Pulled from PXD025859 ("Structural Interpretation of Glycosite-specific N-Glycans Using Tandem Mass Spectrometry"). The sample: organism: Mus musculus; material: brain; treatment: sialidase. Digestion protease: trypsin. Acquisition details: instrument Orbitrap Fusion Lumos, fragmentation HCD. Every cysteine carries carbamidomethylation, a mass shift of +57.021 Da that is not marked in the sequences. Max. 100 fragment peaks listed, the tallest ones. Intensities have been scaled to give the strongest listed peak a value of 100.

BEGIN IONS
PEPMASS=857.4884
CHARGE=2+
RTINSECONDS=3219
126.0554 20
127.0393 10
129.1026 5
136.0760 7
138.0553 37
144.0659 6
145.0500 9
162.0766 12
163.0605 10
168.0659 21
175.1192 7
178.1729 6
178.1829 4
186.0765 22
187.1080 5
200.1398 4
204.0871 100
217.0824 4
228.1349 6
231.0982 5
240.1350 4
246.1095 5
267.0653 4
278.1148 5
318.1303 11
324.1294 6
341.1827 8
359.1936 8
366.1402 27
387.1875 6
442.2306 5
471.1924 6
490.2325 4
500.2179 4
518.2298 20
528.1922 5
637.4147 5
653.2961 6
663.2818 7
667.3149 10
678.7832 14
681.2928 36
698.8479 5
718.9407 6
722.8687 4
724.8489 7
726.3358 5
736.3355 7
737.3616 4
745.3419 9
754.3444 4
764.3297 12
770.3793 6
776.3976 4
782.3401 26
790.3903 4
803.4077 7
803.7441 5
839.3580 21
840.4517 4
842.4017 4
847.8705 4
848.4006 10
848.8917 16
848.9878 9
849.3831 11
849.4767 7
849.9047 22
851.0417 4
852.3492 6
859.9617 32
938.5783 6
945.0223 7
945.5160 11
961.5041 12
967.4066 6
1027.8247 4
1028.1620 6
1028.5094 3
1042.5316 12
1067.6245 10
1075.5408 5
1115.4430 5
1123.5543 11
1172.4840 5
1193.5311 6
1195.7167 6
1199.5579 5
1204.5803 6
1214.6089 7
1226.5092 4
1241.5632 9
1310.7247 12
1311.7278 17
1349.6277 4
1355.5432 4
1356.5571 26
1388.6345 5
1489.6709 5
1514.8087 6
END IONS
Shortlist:
  YNIQKESTLHLVLR 70%
Precursor neutral mass: 1712.962 Da
Annotated peaks:
m/z 175.1192: y1
m/z 637.4147: y5
m/z 938.5783: y8
m/z 1067.6245: y9
m/z 1195.7167: y10
m/z 718.9407: y12++
m/z 278.1148: b2
m/z 776.3976: b6
m/z 1214.6089: b10
m/z 136.0760: imm(Y)